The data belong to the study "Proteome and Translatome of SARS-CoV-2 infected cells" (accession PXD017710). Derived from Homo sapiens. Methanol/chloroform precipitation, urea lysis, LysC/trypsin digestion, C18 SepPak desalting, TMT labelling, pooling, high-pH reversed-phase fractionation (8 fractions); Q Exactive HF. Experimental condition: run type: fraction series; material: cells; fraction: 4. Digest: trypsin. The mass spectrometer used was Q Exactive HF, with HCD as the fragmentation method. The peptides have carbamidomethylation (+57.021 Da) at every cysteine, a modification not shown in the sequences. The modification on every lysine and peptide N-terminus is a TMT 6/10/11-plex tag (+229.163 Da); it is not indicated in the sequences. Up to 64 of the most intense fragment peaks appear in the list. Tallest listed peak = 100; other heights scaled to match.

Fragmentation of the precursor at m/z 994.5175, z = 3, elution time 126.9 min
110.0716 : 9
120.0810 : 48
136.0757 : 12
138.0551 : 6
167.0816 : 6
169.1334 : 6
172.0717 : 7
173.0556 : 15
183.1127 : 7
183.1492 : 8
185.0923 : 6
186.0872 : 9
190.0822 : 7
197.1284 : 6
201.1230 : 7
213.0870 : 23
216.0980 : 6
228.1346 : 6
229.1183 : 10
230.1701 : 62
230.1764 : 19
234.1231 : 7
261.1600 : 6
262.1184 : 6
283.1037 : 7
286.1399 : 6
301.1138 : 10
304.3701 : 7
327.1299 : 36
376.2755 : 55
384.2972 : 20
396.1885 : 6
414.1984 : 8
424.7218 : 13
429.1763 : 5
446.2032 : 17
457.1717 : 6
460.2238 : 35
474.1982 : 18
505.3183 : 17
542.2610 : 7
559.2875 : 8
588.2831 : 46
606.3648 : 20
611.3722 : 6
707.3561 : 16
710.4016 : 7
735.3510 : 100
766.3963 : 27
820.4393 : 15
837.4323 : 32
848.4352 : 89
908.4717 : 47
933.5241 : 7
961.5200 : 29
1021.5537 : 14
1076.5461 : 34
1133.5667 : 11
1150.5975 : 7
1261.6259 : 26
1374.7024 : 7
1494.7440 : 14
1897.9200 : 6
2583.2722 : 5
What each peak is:
| m/z | ion |
|---|---|
| 376.2755 | y1 +K |
| 505.3183 | y2 +E |
| 606.3648 | y3 +T |
| 766.3963 | y4 +C |
| 837.4323 | y5 +A |
| 908.4717 | y6 +A |
| 1021.5537 | y7 +I |
| 1494.7440 | y11 |
| 460.2238 | b2 +DD |
| 588.2831 | b3 +Q |
| 735.3510 | b4 +F |
| 848.4352 | b5 +L |
| 961.5200 | b6 +L |
| 1076.5461 | b7 +D |
| 1133.5667 | b8 +G |
| 1261.6259 | b9 +Q |
| 1374.7024 | b10 +L |
| 707.3561 | a4 |
| 820.4393 | a5 |
| 933.5241 | a6 |
| 173.0556 | DG internal |
| 185.0923 | PD-CO internal |
| 186.0872 | GQ internal |
| 201.1230 | LD-CO internal |
| 213.0870 | PD internal |
| 229.1183 | LD internal |
| 234.1231 | NF-CO internal |
| 261.1600 | FL internal |
| 262.1184 | NF internal |
| 286.1399 | LDG internal |
| 301.1138 | DGQ internal |
| 327.1299 | PDN internal |
| 414.1984 | LDGQ internal |
| 474.1982 | PDNF internal |
| 120.0810 | imm(F) |
| 230.1701 | intact tag |
Sequence: DDQFLLDGQLLPDNFIAACTEK
Conf.: very high
Molecular formula: C127[13C]8H211N29[15N]2O42S
Error: +1.6 ppm
Matched intensity: 80%
Bonds covered: 17 of 21
Neutral mass: 2980.531 Da